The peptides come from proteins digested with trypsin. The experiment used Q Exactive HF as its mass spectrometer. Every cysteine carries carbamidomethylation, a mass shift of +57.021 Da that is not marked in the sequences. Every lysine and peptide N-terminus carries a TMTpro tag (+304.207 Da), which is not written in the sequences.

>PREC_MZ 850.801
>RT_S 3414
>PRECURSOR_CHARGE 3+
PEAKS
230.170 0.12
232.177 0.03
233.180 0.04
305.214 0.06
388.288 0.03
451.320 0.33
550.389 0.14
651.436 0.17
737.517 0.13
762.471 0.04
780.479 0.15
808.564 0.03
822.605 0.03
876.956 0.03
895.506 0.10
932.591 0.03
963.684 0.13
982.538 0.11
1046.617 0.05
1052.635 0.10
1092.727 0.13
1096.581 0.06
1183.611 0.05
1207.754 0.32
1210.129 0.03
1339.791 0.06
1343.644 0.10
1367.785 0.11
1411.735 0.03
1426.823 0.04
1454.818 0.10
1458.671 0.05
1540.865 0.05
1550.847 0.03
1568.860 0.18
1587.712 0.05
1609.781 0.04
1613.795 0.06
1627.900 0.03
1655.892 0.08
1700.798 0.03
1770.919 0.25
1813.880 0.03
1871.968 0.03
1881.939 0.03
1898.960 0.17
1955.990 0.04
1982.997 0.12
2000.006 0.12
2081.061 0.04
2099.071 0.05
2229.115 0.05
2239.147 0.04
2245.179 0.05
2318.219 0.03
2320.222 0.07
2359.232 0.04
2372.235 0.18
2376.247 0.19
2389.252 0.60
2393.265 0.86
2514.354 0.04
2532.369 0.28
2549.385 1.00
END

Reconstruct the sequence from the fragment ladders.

Precursor neutral mass is 2549.381 Da (m/z 850.801, charge state 3+).

y ladder (C-terminus first), start = water + proton (19.018):
y1 451.320: +432.302 = K(+304.21)
y2 550.389: +99.069 = V
y3 651.436: +101.047 = T
y4 780.479: +129.043 = E
y5 895.506: +115.027 = D
y6 982.538: +87.032 = S
y7 1096.581: +114.043 = N
y8 1183.611: +87.030 = S
y9 1343.644: +160.033 = C(+57.02)
y10 1458.671: +115.027 = D
y11 1587.712: +129.041 = E
y12 1700.798: +113.086 = L/I
y13 1813.880: +113.082 = L/I
Step from the final y ion to the whole peptide (MH+): 736.51 = K(+304.21) with the terminal +304.21

b-ion ladder, read starting at the N-terminus, from a single proton (1.007):
b1 737.517: +736.510 = K(+304.21) with the terminal +304.21
b3 963.684: +226.167 = possibly L/I + L/I
b4 1092.727: +129.043 = E
b5 1207.754: +115.027 = D
b6 1367.785: +160.031 = C(+57.02)
b7 1454.818: +87.033 = S
b8 1568.860: +114.042 = N
b9 1655.892: +87.032 = S
b10 1770.919: +115.027 = D

Answer: the peptide is KIIEDCSNSDETVK, with calculated mass 2549.383 Da. Telling L from I takes more than these masses.

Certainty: 99%
Fragment assignments: 451.320 (y1); 1207.754 (b5); 1770.919 (b10); 1568.860 (b8); 651.436 (y3); 780.479 (y4); 550.389 (y2); 1092.727 (b4); 737.517 (b1); 963.684 (b3); 1982.997 (b12-18); 982.538 (y6); 1367.785 (b6); 1343.644 (y9); 895.506 (y5); 1454.818 (b7); 1655.892 (b9); 1096.581 (y7); 1339.791 (a6); 305.214 (intact tag); 1458.671 (y10); 1587.712 (y11); 1183.611 (y8); 1540.865 (a8); 1426.823 (a7); 762.471 (y4-18); 1627.900 (a9); 1881.939 (b11-18); 1700.798 (y12); 1550.847 (b8-18); 876.956 (b10-18(2+)); 1813.880 (y13); 822.605 (a2)